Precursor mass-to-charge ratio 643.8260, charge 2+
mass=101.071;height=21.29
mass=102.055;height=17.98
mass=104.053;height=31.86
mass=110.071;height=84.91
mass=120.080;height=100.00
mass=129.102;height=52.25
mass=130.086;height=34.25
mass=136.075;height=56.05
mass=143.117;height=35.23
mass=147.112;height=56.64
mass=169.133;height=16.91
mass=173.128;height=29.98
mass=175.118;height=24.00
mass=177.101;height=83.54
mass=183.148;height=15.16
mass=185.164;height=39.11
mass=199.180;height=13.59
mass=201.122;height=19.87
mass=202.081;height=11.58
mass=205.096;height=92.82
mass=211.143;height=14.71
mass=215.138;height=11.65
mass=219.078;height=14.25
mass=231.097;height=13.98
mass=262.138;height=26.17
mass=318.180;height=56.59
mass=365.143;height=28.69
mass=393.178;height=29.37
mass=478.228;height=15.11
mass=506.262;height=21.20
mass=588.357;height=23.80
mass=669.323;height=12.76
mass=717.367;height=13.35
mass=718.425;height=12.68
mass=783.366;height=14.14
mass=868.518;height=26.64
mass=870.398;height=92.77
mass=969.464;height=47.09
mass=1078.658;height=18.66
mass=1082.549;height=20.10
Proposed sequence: GFLVSNYLMDK
Confidence: 99%
PTMs: none
Formula: C59H91N13O17S
Calculated mass: 1285.6377 Da
Error: -0.2 ppm
Matched intensity: 65%
Bonds covered: 9 of 10
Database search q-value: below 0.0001
Organism: Sparus aurata
Neutral mass: 1285.637 Da
Order taken from the database: G1-F2
Peak identities:
104.053	immonium M
120.080	immonium F
129.102	y1-H2O
130.086	y1-NH3
136.075	immonium Y
147.112	y1
177.101	a2
202.081	internal-SN
205.096	b2
262.138	y2
318.180	b3
365.143	internal-SNY
393.178	y3
478.228	internal-SNYL
506.262	y4
669.323	y5
783.366	y6
870.398	y7
969.464	y8
1082.549	y9

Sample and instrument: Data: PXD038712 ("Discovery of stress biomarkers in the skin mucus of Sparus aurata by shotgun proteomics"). Species: Sparus aurata. Conditions of this sample: material: skin mucus; treatment: hypoxia. Digestion was done with trypsin. The instrument was Q Exactive.